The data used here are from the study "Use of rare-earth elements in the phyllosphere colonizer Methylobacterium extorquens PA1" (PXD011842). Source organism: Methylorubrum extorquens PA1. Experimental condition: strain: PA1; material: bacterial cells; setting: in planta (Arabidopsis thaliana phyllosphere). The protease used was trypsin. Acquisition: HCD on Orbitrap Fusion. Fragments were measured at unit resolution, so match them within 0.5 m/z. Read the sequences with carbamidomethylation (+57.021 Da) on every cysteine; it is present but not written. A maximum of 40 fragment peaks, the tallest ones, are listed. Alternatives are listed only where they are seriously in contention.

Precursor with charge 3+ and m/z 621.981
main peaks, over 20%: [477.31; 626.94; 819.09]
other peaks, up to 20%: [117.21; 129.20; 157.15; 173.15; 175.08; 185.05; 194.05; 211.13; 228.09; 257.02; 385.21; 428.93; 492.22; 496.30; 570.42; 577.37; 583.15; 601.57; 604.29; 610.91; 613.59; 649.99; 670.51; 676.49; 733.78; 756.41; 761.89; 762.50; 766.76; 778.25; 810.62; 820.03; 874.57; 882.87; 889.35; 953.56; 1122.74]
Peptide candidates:
- VQNGNVIADSGESYVRR: 99%
Calculated monoisotopic mass: 1862.9235 Da
Intensity explained: 59%
Bonds covered: 9 of 16
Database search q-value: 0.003
Peak annotations:
m/z 157.15: y1-H2O
m/z 175.08: y1
m/z 211.13: b2-NH3
m/z 228.09: b2
m/z 477.31: y8 2+
m/z 496.30: b5-NH3
m/z 570.42: y10 2+
m/z 626.94: y11 2+
m/z 676.49: y12 2+
m/z 733.78: y13 2+
m/z 761.89: y14 2+
m/z 819.09: y15 2+
m/z 882.87: y16 2+
m/z 953.56: y8